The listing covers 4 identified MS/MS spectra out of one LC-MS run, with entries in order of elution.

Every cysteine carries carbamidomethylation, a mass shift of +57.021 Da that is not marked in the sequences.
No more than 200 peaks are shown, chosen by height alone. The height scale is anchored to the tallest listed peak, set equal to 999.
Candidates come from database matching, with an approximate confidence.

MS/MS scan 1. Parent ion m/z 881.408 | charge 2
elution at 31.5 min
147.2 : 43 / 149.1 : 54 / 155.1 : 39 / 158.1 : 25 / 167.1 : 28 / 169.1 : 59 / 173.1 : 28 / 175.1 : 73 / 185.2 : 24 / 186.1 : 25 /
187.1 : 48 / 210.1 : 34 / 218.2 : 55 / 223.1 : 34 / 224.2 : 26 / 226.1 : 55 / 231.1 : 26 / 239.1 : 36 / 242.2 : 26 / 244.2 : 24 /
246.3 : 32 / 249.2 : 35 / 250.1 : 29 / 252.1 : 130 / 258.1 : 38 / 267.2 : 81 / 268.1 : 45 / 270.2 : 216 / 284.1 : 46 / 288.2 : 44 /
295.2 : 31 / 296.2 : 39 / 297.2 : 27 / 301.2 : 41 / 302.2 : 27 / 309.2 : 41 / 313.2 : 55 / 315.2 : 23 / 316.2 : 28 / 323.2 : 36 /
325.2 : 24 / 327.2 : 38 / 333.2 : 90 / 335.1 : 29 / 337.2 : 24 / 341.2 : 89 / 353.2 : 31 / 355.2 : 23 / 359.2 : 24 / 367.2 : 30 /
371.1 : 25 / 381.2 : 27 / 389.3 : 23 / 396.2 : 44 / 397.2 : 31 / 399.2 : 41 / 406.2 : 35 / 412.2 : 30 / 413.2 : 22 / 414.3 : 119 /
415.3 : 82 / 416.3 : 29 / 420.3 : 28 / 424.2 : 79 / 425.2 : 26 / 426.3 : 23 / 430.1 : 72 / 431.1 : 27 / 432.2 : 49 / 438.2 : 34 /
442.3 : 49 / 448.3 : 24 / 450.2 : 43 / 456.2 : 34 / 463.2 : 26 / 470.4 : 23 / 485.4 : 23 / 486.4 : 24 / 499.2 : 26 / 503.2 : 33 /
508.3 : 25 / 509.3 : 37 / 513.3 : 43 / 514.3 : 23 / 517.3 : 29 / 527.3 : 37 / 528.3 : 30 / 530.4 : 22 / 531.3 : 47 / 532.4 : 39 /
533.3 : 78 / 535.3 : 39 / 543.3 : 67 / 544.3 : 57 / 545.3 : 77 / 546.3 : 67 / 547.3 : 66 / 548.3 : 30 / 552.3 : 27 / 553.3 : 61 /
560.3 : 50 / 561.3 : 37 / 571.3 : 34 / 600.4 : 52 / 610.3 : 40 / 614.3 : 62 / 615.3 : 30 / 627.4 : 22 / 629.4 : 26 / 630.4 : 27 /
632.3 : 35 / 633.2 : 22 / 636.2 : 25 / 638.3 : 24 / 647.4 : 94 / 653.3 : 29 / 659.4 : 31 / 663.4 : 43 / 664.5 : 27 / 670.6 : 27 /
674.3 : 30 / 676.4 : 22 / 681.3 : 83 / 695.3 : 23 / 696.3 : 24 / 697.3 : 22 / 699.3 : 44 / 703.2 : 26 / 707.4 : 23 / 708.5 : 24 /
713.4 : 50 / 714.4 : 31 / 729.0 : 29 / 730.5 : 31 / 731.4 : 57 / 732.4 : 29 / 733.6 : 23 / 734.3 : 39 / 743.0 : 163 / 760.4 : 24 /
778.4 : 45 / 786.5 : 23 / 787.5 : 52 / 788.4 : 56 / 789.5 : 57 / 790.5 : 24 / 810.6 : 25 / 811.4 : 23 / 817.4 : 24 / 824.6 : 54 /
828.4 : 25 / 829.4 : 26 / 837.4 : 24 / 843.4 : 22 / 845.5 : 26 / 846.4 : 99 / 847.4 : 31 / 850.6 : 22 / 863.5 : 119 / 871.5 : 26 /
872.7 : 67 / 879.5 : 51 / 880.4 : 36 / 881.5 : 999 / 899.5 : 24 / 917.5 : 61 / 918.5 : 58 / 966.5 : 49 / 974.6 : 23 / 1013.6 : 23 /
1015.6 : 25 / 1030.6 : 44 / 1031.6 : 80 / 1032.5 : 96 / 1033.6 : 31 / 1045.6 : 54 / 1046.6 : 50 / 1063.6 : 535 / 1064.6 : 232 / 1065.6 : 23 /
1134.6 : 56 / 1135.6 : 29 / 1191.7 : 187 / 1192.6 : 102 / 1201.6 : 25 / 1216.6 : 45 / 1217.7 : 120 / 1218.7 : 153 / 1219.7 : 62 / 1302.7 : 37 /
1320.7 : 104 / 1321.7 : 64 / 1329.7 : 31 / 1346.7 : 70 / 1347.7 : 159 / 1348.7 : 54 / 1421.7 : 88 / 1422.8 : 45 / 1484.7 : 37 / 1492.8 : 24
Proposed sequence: DGPATEGAPSTMNTVDAK
Estimated confidence: 99%
Next best: none found
PTMs: none
Taxon: Trypanosoma brucei
Measured neutral mass: 1760.801 Da
Residues the ladder does not order: D1-G2, P9-T11
Assigned peaks: 147.2 [y1] | 155.1 [b2-18] | 173.1 [b2] | 218.2 [y2] | 242.2 [a3] | 252.1 [b3-18] | 270.2 [b3] | 313.2 [a4] | 315.2 [y3-18] | 316.2 [y3-17] | 323.2 [b4-18] | 333.2 [y3] | 341.2 [b4] | 414.3 [a5 or y4-18] | 424.2 [b5-18] | 425.2 [b5-18 13C] | 432.2 [y4] | 442.3 [b5] | 533.3 [y5] | 543.3 [a6] | 553.3 [b6-18] | 571.3 [b6] | 600.4 [a7] | 610.3 [b7-18] | 629.4 [y6-18] | 630.4 [y6-17] | 647.4 [y6] | 681.3 [b8-18] | 699.3 [b8] | 778.4 [y7] | 872.7 [p-18^2] | 1045.6 [y10-18] | 1063.6 [y10] | 1064.6 [y10 13C] | 1134.6 [y11] | 1135.6 [y11 13C] | 1191.7 [y12] | 1192.6 [y12 13C] | 1320.7 [y13] | 1321.7 [y13 13C] | 1421.7 [y14] | 1422.8 [y14 13C] | 1492.8 [y15]

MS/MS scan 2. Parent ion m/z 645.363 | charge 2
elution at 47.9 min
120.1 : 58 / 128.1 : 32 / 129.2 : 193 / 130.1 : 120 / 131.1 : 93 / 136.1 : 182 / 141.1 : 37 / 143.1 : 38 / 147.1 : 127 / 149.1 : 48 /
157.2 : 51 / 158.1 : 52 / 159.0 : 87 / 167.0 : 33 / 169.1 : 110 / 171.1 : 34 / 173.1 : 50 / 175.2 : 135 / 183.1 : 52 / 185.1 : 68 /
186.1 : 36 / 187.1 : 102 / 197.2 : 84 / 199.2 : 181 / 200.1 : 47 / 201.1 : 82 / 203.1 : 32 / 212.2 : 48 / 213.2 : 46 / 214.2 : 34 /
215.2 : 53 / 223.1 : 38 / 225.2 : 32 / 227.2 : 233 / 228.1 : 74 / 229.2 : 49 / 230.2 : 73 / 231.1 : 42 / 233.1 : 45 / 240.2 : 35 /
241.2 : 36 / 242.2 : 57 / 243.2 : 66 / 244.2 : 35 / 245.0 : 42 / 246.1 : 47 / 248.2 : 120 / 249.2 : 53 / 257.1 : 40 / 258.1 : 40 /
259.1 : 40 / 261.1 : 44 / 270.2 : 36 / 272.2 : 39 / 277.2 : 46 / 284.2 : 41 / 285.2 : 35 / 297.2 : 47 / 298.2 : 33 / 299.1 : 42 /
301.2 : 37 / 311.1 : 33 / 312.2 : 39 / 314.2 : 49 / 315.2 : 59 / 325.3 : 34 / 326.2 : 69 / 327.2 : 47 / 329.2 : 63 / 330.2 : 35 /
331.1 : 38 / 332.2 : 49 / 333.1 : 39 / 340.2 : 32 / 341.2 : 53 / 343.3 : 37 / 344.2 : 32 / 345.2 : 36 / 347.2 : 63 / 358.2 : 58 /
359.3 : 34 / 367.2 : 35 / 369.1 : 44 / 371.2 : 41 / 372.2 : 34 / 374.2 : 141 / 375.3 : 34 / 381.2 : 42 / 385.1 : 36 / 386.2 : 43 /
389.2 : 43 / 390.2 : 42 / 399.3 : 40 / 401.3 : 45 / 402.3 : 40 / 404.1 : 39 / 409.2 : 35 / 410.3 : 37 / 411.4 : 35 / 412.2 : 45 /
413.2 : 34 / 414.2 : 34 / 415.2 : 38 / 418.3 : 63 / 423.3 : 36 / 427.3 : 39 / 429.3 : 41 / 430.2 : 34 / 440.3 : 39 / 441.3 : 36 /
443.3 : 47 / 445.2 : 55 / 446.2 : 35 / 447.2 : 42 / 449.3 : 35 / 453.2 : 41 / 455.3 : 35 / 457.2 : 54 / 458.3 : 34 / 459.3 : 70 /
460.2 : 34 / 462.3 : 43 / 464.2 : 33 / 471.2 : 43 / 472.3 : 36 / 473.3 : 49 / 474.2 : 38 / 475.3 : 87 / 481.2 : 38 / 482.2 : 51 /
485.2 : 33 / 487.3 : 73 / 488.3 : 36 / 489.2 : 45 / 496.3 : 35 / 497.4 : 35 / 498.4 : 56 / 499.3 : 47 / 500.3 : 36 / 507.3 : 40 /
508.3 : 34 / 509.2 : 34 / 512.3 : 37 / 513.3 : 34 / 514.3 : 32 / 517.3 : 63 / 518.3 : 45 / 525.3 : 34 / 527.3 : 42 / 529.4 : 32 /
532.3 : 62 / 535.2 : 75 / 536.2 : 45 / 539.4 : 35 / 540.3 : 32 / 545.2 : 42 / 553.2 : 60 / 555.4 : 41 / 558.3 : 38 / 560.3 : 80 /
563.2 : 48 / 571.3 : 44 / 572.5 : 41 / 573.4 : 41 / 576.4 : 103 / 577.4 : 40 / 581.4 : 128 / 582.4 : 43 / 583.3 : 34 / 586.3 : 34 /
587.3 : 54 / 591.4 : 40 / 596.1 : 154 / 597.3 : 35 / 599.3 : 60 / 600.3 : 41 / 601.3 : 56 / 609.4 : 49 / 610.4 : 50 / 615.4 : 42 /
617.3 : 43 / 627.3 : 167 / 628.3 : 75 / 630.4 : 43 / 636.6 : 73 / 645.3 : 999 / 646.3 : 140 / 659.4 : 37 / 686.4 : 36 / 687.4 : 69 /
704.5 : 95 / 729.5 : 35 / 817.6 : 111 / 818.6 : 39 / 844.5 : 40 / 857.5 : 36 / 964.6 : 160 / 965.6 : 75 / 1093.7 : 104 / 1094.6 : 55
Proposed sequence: VPEFLQTGAVTK
Estimated confidence: 99%
Next best: none found
PTMs: none
Taxon: Trypanosoma brucei
Measured neutral mass: 1288.711 Da
Residues the ladder does not order: none
Assigned peaks: 120.1 [Imm-F] | 129.2 [y1-18] | 147.1 [y1] | 169.1 [a2] | 197.2 [b2] | 248.2 [y2] | 326.2 [b3] | 347.2 [y3] | 418.3 [y4] | 455.3 [b4-18] | 473.3 [b4] | 475.3 [y5] | 576.4 [y6] | 577.4 [y6 13C] | 596.1 [y11^2] | 636.6 [p-18^2] | 704.5 [y7] | 817.6 [y8] | 818.6 [y8 13C] | 964.6 [y9] | 965.6 [y9 13C] | 1093.7 [y10] | 1094.6 [y10 13C]

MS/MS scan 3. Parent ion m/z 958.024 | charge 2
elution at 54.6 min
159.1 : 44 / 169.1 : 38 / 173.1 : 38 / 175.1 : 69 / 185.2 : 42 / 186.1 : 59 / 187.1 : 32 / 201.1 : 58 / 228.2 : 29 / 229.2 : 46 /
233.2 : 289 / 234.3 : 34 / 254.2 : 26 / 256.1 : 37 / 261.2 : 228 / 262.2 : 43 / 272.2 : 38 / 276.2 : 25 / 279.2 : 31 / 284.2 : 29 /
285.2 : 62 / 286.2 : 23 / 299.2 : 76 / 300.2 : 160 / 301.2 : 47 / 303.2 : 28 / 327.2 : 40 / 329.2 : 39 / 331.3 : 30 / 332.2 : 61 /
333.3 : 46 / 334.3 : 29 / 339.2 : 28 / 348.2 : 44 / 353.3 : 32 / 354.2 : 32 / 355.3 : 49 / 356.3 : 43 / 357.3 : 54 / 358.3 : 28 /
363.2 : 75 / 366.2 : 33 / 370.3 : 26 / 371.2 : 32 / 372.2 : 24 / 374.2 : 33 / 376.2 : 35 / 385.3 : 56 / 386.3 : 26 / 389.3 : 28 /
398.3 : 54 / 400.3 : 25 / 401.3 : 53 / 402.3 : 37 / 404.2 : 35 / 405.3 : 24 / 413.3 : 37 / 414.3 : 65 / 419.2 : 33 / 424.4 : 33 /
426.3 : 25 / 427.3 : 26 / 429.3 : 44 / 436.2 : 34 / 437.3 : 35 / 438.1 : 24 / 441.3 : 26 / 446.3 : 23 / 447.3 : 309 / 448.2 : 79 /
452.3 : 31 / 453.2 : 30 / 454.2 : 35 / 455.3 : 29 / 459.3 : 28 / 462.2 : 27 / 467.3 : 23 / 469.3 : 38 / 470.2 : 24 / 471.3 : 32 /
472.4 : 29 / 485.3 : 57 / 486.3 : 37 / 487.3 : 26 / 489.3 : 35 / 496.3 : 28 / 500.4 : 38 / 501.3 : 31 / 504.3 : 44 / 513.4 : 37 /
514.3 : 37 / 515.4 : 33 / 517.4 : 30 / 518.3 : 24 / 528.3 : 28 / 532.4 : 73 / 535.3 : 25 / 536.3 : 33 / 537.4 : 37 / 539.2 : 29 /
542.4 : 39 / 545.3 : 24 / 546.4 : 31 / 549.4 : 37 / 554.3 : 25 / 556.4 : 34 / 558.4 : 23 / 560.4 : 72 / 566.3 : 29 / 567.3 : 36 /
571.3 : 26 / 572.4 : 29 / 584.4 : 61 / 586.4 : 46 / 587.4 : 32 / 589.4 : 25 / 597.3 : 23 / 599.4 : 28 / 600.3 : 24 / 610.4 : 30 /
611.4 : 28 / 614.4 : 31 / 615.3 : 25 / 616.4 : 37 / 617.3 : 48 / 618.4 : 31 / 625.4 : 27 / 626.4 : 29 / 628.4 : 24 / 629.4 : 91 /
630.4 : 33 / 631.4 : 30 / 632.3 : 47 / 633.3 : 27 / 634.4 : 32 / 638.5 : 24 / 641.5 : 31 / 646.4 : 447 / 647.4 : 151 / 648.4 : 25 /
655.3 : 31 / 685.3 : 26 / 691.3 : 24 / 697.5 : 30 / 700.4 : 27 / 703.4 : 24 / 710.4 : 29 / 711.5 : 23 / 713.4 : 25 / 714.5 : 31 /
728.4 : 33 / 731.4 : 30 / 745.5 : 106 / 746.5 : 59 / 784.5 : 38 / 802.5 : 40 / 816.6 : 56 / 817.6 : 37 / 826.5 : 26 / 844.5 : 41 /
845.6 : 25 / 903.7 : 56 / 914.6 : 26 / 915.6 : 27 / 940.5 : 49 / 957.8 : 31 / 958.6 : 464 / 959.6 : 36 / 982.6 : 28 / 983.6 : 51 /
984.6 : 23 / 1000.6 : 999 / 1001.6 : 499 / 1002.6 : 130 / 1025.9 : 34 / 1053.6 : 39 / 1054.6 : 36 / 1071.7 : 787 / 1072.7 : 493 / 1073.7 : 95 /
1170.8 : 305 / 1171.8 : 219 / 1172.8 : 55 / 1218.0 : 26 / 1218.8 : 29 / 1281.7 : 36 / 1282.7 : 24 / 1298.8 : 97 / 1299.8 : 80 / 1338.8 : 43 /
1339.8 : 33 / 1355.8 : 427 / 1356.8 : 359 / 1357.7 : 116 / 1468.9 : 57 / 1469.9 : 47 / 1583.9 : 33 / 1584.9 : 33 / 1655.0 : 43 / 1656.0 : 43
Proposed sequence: FIADIGQVAPSAVPSVSTR
Estimated confidence: 99%
Next best: none found
PTMs: none
Taxon: Trypanosoma brucei
Measured neutral mass: 1914.033 Da
Residues the ladder does not order: F1-I2, S11-V13, S15-V16
Assigned peaks: 175.1 [y1] | 233.2 [a2] | 261.2 [b2] | 276.2 [y2] | 332.2 [b3] | 363.2 [y3] | 429.3 [b4-18] | 447.3 [b4] | 448.2 [b4 13C] | 542.4 [b5-18] | 549.4 [y5] | 560.4 [b5] | 589.4 [a6] | 599.4 [b6-18] | 617.3 [b6] | 628.4 [y6-18] | 629.4 [y6-17] | 630.4 [y6-17 13C] | 646.4 [y6] | 647.4 [y6 13C] | 745.5 [b7 or y7] | 826.5 [b8-18] | 844.5 [b8] | 845.6 [b8 13C] | 903.7 [y9] | 915.6 [b9] | 982.6 [y10-18] | 983.6 [y10-17] | 984.6 [y10-17 13C] | 1000.6 [y10] | 1001.6 [y10 13C] | 1053.6 [y11-18] | 1071.7 [y11] | 1072.7 [y11 13C] | 1170.8 [y12] | 1171.8 [y12 13C] | 1281.7 [y13-17] | 1282.7 [y13-17 13C] | 1298.8 [y13] | 1299.8 [y13 13C] | 1355.8 [y14] | 1356.8 [y14 13C] | 1468.9 [y15] | 1469.9 [y15 13C] | 1583.9 [y16] | 1584.9 [y16 13C] | 1655.0 [y17] | 1656.0 [y17 13C]

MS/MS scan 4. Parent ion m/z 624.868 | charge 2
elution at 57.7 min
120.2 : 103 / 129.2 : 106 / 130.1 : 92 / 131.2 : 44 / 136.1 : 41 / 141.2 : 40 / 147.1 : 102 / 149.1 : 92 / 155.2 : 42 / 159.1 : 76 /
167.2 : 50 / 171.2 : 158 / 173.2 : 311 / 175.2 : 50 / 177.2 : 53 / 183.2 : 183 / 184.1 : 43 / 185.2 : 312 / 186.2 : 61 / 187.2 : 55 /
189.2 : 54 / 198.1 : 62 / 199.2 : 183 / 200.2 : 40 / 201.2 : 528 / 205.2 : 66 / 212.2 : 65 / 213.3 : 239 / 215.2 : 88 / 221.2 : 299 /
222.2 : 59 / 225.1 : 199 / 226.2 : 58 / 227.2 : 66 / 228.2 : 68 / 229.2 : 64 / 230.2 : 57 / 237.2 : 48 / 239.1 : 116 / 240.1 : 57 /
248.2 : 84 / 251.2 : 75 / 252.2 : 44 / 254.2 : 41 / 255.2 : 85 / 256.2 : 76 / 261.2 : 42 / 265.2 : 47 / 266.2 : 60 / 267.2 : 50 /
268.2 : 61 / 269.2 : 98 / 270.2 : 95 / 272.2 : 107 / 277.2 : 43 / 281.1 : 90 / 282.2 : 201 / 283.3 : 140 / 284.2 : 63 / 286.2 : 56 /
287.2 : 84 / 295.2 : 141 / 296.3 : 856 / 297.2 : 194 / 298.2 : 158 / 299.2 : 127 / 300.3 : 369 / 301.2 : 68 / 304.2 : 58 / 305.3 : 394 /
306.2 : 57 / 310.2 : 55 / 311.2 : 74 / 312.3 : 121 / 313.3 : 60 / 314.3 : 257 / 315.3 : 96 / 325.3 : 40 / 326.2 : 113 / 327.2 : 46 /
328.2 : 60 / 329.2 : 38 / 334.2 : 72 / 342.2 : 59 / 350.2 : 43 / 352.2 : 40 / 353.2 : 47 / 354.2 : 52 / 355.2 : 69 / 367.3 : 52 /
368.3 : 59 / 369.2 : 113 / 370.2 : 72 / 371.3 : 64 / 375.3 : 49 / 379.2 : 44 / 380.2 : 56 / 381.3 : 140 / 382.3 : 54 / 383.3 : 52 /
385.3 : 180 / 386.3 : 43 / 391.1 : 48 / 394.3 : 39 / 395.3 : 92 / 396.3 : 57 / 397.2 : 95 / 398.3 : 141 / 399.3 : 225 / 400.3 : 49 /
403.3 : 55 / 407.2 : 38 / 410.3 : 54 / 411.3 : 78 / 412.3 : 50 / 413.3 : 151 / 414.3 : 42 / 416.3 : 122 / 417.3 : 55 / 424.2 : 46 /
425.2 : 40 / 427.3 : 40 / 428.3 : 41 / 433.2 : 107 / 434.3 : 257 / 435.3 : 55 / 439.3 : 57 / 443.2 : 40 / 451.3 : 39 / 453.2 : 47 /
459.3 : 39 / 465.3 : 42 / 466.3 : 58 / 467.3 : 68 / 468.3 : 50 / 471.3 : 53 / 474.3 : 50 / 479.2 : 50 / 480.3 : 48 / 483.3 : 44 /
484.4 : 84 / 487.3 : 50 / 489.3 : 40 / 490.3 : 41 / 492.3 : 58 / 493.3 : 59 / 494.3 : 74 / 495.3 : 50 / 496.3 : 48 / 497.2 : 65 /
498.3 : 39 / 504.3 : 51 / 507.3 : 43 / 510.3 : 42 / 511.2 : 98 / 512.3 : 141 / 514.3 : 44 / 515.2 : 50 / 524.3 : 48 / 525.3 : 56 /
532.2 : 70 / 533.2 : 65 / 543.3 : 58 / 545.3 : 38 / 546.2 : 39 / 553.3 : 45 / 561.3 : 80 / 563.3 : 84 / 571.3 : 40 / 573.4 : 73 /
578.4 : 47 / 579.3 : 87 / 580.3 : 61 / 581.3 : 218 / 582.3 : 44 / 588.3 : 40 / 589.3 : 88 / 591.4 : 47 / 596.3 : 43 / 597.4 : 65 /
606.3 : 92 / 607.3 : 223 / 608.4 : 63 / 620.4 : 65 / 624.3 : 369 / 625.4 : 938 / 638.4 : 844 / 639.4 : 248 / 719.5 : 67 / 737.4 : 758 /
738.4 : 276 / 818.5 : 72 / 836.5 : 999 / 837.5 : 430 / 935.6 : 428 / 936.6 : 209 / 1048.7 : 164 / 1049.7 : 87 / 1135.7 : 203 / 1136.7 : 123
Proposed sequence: ISLVVVGFEGTK
Estimated confidence: 99%
Next best: none found
PTMs: none
Taxon: Trypanosoma brucei
Measured neutral mass: 1247.721 Da
Residues the ladder does not order: none
Assigned peaks: 120.2 [Imm-F] | 129.2 [y1-18] | 147.1 [y1] | 173.2 [a2] | 183.2 [b2-18] | 201.2 [b2] | 248.2 [y2] | 287.2 [y3-18] | 296.3 [b3-18] | 305.3 [y3] | 314.3 [b3] | 385.3 [a4] | 395.3 [b4-18] | 413.3 [b4] | 414.3 [b4 13C] | 416.3 [y4-18] | 434.3 [y4] | 435.3 [y4 13C] | 484.4 [a5] | 512.3 [b5] | 581.3 [y5] | 582.3 [y5 13C] | 620.4 [y6-18] | 638.4 [y6] | 639.4 [y6 13C] | 737.4 [y7] | 738.4 [y7 13C] | 818.5 [y8-18] | 836.5 [y8] | 837.5 [y8 13C] | 935.6 [y9] | 936.6 [y9 13C] | 1048.7 [y10] | 1049.7 [y10 13C] | 1135.7 [y11] | 1136.7 [y11 13C]

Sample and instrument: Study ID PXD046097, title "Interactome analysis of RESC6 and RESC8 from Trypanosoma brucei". Sample source (organism): Trypanosoma brucei. Conditions of this sample: strain: procyclic form 29-13; material: mitochondrial extract; extract: streptavidin pulldown of biotinylated proteins; genotype: parental (no TurboID). For digestion, trypsin was used. Fragmentation: HCD; instrument: Orbitrap Fusion Lumos. Fragment tolerance: 0.5 m/z.